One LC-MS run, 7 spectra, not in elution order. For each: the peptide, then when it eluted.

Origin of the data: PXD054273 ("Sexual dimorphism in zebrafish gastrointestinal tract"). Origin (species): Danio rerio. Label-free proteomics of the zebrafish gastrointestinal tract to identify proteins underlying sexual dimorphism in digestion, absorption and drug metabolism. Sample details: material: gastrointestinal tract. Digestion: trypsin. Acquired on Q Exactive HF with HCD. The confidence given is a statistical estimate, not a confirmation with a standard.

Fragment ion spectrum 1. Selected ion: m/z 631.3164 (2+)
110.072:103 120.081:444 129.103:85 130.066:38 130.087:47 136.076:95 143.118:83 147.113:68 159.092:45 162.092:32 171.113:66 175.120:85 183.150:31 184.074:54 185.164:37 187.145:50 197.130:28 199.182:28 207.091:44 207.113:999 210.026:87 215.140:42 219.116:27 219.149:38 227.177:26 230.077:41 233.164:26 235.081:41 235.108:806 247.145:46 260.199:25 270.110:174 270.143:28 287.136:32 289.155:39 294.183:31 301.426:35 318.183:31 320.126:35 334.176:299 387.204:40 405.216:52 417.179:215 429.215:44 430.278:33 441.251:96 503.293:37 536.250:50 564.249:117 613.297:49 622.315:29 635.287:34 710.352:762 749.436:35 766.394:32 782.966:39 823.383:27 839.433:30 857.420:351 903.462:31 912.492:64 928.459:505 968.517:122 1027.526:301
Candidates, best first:
#1 SFVAFPD(cam)FFK - 90%
What each peak is: 147.113 -> y1; 294.183 -> y2; 441.251 -> y3; 613.297 -> y4; 710.352 -> y5; 857.420 -> y6; 429.215 -> y6 2+; 928.459 -> y7; 1027.526 -> y8; 235.108 -> b2; 334.176 -> b3; 405.216 -> b4; 129.103 -> y1-H2O; 130.087 -> y1-NH3; 387.204 -> b4-H2O; 207.113 -> a2; 622.315 -> precursor-H2O 2+; 143.118 -> internal VA-CO; 171.113 -> internal VA; 219.116 -> internal AF; 219.149 -> internal FV-CO; 247.145 -> internal FV; 270.110 -> internal PD(cam); 318.183 -> internal FVA; 320.126 -> internal D(cam)F; 417.179 -> internal FPD(cam); 564.249 -> internal FPD(cam)F; 120.081 -> imm(F)
Recorded at 73.0 min

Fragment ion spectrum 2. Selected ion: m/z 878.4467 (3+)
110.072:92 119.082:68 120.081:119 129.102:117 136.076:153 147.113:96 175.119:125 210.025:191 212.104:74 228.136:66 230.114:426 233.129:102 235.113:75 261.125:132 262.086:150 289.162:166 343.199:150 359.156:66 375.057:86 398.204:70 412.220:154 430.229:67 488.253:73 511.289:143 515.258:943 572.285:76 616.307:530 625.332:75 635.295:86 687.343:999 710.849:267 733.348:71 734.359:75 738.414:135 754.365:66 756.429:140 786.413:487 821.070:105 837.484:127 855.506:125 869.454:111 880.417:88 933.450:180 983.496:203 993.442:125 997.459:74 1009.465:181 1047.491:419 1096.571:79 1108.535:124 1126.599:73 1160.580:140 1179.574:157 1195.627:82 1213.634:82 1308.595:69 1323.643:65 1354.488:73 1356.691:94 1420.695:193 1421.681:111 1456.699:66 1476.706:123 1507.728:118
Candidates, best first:
#1 TQLSVGGLVN(deam)GVSPYINM(ox)VATPENR - 95%
What each peak is: 175.119 -> y1; 289.162 -> y2; 515.258 -> y4; 616.307 -> y5; 687.343 -> y6; 786.413 -> y7; 933.450 -> y8; 1047.491 -> y9; 1160.580 -> y10; 1323.643 -> y11; 1420.695 -> y12; 710.849 -> y12 2+; 1507.728 -> y13; 754.365 -> y13 2+; 230.114 -> b2; 343.199 -> b3; 430.229 -> b4; 756.429 -> b8; 1126.599 -> b12; 1213.634 -> b13; 869.454 -> y8-CH4SO; 983.496 -> y9-CH4SO; 1096.571 -> y10-CH4SO; 572.285 -> y10-NH3 2+; 1356.691 -> y12-CH4SO; 212.104 -> b2-H2O; 412.220 -> b4-H2O; 511.289 -> b5-H2O; 625.332 -> b7-H2O; 738.414 -> b8-H2O; 837.484 -> b9-H2O; 1195.627 -> b13-H2O; 228.136 -> internal IN; 233.129 -> internal PY-CO; 261.125 -> internal PY; 262.086 -> internal NM(ox); 359.156 -> internal N(deam)GVS; 488.253 -> internal PYIN; 734.359 -> internal PYINM(ox)V; 136.076 -> imm(Y)
Recorded at 70.7 min

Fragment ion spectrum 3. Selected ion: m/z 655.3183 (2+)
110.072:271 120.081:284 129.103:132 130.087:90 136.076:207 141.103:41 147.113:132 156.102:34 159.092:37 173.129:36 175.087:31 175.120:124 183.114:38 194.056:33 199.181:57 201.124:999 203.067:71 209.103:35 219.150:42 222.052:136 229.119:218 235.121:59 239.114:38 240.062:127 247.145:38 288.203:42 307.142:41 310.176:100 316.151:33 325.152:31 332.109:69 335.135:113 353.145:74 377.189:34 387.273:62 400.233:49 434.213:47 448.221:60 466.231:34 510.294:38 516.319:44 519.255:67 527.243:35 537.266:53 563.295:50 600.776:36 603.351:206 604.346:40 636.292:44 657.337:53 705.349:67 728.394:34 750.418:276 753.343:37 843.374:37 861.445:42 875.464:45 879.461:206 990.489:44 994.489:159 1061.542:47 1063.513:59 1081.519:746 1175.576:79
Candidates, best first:
#1 DISDEFSEVIR - 99%
What each peak is: 175.120 -> y1; 288.203 -> y2; 387.273 -> y3; 516.319 -> y4; 603.351 -> y5; 750.418 -> y6; 879.461 -> y7; 994.489 -> y8; 1081.519 -> y9; 229.119 -> b2; 316.151 -> b3; 861.445 -> y7-H2O; 1063.513 -> y9-H2O; 201.124 -> a2; 203.067 -> internal SD; 332.109 -> internal SDE; 120.081 -> imm(F)
Recorded at 69.7 min

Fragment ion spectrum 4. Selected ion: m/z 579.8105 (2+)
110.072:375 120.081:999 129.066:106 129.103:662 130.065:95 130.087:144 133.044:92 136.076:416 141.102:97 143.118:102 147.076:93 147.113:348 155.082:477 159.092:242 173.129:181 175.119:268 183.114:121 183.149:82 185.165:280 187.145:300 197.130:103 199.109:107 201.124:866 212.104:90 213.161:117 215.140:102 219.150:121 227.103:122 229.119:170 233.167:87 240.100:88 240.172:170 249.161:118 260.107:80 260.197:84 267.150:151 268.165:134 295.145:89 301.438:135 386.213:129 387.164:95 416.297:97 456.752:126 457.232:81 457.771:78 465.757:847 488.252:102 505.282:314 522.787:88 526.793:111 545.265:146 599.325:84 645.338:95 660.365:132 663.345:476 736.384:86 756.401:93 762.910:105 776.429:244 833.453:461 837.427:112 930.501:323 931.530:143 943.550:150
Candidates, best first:
#1 DLPGIGTPNFK - 99%
What each peak is: 147.113 -> y1; 505.282 -> y4; 663.345 -> y6; 776.429 -> y7; 833.453 -> y8; 930.501 -> y9; 465.757 -> y9 2+; 229.119 -> b2; 129.103 -> y1-H2O; 130.087 -> y1-NH3; 488.252 -> y4-NH3; 645.338 -> y6-H2O; 456.752 -> y9-H2O 2+; 201.124 -> a2; 155.082 -> internal PG; 199.109 -> internal TP; 212.104 -> internal PN; 268.165 -> internal LPG; 120.081 -> imm(F)
Recorded at 54.1 min

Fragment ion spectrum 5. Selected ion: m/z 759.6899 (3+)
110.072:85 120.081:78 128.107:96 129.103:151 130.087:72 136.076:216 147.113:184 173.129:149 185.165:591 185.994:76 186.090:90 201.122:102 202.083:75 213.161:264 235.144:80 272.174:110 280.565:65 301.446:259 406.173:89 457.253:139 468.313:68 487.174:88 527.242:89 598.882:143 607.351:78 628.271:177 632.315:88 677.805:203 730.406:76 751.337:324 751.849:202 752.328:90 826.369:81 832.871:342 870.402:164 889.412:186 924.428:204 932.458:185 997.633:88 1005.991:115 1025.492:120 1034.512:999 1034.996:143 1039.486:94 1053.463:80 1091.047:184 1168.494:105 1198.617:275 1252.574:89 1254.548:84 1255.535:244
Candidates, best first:
#1 VTNNALYFVSN(deam)EHNESPGQR - 98%
What each peak is: 457.253 -> y4; 924.428 -> y8; 1053.463 -> y9; 527.242 -> y9 2+; 1168.494 -> y10; 1255.535 -> y11; 628.271 -> y11 2+; 677.805 -> y12 2+; 751.337 -> y13 2+; 832.871 -> y14 2+; 889.412 -> y15 2+; 201.122 -> b2; 173.129 -> a2; 110.072 -> imm(H); 120.081 -> imm(F); 136.076 -> imm(Y)
Recorded at 43.5 min

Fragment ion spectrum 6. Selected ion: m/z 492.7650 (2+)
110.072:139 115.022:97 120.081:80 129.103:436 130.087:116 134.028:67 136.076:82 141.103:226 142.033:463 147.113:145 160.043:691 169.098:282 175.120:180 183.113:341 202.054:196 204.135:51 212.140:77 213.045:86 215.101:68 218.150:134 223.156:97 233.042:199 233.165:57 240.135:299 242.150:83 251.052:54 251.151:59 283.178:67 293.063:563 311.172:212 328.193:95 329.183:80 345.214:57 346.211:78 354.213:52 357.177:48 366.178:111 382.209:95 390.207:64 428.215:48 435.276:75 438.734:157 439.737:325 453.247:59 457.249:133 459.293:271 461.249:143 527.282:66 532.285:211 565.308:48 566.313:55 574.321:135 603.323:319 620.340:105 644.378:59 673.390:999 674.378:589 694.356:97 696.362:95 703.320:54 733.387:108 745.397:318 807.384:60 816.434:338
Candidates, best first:
#1 APAAAAAAASGR - 99%
What each peak is: 175.120 -> y1; 390.207 -> y4; 461.249 -> y5; 532.285 -> y6; 603.323 -> y7; 745.397 -> y9; 816.434 -> y10; 457.249 -> y11 2+; 169.098 -> b2; 240.135 -> b3; 311.172 -> b4; 382.209 -> b5; 453.247 -> b6; 141.103 -> a2; 212.140 -> a3; 283.178 -> a4; 354.213 -> a5
Recorded at 8.5 min

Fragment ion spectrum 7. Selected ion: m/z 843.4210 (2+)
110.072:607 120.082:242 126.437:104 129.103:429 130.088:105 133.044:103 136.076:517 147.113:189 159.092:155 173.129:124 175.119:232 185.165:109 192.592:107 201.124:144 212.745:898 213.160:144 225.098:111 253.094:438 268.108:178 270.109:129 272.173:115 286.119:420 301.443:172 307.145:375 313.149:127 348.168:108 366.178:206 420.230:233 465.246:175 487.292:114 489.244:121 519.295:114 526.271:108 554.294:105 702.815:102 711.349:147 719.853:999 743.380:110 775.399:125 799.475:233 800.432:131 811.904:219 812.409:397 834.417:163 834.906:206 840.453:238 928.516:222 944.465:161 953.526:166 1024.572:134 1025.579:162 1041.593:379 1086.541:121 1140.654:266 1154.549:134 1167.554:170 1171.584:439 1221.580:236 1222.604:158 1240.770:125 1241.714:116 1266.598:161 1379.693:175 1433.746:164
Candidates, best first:
#1 HDLVNC(cam)VTLDVIC(cam)K - 99%
What each peak is: 147.113 -> y1; 307.145 -> y2; 420.230 -> y3; 519.295 -> y4; 1221.580 -> y10; 1433.746 -> y12; 253.094 -> b2; 366.178 -> b3; 465.246 -> b4; 1167.554 -> b10; 1266.598 -> b11; 1379.693 -> b12; 129.103 -> y1-H2O; 130.088 -> y1-NH3; 348.168 -> b3-H2O; 225.098 -> a2; 834.417 -> precursor-H2O 2+; 834.906 -> precursor-NH3 2+; 110.072 -> imm(H); 133.044 -> imm(C(cam))
Recorded at 59.9 min